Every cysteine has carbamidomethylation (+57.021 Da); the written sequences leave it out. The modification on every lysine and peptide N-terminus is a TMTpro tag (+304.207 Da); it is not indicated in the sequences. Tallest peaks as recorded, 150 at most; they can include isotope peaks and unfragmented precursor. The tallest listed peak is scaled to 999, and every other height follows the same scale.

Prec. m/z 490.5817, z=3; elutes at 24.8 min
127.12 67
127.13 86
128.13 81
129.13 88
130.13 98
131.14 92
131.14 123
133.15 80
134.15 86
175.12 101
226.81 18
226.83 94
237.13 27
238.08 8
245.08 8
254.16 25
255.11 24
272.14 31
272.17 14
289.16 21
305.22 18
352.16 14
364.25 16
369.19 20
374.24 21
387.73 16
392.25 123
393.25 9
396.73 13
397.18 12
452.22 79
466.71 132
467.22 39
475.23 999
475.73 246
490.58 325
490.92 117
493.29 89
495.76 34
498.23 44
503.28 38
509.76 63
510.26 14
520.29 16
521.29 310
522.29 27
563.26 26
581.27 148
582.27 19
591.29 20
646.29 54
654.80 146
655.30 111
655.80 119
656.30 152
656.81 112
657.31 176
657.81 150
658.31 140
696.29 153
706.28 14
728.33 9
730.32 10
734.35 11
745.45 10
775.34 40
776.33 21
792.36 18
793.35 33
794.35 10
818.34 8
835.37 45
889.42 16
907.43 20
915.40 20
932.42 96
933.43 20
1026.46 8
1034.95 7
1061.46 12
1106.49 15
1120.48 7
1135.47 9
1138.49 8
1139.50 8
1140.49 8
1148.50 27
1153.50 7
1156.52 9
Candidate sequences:
1) SEPRDEYNR	firm
Mods: only the fixed ones | Monoisotopic mass: 1468.7231 Da | Precursor error: +0.1 ppm | Matched intensity: 71% | Bonds covered: 7 of 8 | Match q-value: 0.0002 | Taxon: Bdellovibrio bacteriovorus | Precursor neutral mass: 1468.723 Da | Stretches of unproven order: P3-R4
Fragment annotation: y7++ 475.23; p+++ 490.58; b2 521.29; y7++ iso1 475.73; y5 696.29; y4 581.27; y7-NH3++ 466.71; b1 392.25; reporter ion 131.14; p+++ iso1 490.92; y1 175.12; reporter ion 130.13; y7-NH3 932.42; reporter ion 131.14; a2 493.29; reporter ion 129.13; reporter ion 134.15; reporter ion 127.13; reporter ion 128.13; reporter ion 133.15; y3 452.22; reporter ion 127.12; b6++ 509.76; y6-NH3 835.37; int EPRD 498.23; int PRDEYN 775.34; y7-NH3++ iso1 467.22; b2-H2O 503.28; y2-NH3 272.14; b2 iso1 522.29; y4-H2O 563.26; int PR 254.16; y2 289.16; y7-NH3 iso1 933.43; b7++ 591.29; int PRD 369.19; y4 iso1 582.27; whole tag 305.22; a1 364.25; b4++ 387.73; b6++ iso1 510.26; y8-NH3 1061.46; b1 iso1 393.25; int DE 245.08

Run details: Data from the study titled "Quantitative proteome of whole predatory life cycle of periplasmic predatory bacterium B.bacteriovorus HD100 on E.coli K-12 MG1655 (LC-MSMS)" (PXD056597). The analysed material came from Bdellovibrio bacteriovorus HD100. Sample conditions: strain: HD100 and K-12 MG1655; material: cell pellet; genotype: wild type; medium: Ca/HEPES buffer. For digestion, trypsin was used. The instrument in this experiment was Orbitrap Fusion Lumos.